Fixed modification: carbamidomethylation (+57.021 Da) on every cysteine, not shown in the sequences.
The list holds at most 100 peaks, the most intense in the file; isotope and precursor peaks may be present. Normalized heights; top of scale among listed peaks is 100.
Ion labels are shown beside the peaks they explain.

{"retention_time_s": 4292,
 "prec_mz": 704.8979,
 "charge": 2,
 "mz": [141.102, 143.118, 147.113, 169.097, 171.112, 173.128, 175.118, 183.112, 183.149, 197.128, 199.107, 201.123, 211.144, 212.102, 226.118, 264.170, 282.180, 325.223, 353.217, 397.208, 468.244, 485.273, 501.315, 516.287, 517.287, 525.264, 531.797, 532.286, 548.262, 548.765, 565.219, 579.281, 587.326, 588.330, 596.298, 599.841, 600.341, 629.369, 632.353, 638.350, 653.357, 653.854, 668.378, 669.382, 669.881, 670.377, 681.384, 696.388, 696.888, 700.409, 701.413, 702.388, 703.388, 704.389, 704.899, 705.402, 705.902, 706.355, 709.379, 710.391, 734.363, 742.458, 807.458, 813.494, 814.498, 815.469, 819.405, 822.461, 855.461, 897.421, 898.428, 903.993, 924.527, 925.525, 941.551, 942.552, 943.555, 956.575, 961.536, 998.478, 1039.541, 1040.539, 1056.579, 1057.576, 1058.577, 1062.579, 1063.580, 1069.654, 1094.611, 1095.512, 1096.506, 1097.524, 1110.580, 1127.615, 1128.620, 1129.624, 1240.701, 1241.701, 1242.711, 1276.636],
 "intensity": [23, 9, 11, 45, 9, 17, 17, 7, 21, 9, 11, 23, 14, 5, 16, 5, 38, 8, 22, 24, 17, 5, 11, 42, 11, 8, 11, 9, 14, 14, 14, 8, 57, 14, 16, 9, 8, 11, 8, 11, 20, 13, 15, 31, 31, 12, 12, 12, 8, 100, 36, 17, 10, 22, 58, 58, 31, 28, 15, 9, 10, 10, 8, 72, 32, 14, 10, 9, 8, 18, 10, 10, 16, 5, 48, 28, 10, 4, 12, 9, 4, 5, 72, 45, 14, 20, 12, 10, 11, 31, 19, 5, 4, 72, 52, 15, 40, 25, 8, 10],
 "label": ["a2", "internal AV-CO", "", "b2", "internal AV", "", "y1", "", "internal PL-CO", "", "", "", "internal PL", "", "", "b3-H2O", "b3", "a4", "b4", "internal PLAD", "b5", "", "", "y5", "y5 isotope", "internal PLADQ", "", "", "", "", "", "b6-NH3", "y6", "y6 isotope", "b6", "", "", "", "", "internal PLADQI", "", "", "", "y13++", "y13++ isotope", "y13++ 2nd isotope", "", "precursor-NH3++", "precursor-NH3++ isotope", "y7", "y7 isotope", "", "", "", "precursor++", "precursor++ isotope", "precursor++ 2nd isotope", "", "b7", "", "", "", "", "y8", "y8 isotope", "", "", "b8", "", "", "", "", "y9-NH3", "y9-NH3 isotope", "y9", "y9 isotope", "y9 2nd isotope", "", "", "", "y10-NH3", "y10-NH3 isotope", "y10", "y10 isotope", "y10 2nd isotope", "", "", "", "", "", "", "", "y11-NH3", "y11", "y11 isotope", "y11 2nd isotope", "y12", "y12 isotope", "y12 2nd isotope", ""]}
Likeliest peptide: APLADQILAGNAVR
Match confidence: 0.99
Formula: C61H105N19O19; Error: -1.5 ppm; From protein: Bystin (BYSL, Q13895); Organism: Homo sapiens; Observed mass: 1407.781 Da; Order taken from the database: G10-V13

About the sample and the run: The biological source of the sample is Homo sapiens. Conditions of this sample: strain: NB4; material: cells; medium: RPMI-1640; method: label-free nanoLC-MS/MS, Q Exactive, Top10 HCD. Fragmentation type: HCD.